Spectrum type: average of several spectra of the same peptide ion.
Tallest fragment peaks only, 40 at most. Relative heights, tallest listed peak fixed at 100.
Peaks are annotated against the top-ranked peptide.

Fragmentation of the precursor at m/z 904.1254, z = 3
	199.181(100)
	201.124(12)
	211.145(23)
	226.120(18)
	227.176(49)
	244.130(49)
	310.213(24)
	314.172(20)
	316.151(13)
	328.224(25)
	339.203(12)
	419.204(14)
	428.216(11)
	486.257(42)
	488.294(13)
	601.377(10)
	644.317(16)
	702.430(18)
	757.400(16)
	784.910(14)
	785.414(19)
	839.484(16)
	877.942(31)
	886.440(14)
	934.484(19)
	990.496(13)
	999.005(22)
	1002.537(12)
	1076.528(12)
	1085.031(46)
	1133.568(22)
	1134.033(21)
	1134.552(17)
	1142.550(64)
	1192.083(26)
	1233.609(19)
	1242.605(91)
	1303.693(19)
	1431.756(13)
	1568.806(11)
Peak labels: 488.294 y4, 601.377 y5 +L, 702.430 y6 +T, 839.484 y7 +H, 1002.537 y8 +Y, 1303.693 y11 +GLM, 1431.756 y12 +Q, 1568.806 y13 +H, 784.910 y13²⁺, 877.942 y15²⁺ +GE, 934.484 y16²⁺ +I, 999.005 y17²⁺ +E, 1085.031 y19²⁺ +GD, 1192.083 y21²⁺ +VD, 1242.605 y22²⁺ +T, 227.176 b2 +II, 328.224 b3 +T, 1142.550 b11, 990.496 y17-NH3²⁺, 1076.528 y19-NH3²⁺, 1134.033 y20-NH3²⁺, 1233.609 y22-H2O²⁺, 310.213 b3-H2O, 199.181 a2, 201.124 int. TV, 316.151 int. TVD, 785.414 y13²⁺+i, 1134.552 y20-NH3²⁺+i
Putative peptide: IITVDGDEIGEHQGLMYHTLGQRK
Confidence in the match: 99%
Other contenders: -
Monoisotopic mass: 2709.3544 Da | Matched intensity: 74% | Cleavages seen: 14 of 23 | Taxon: Escherichia coli | Order not fixed by the main ion series: V4-D5, G6-D7, G10-E11, G14-M16, G21-K24

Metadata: The sample analysed here came from Escherichia coli. Fragmentation type: HCD.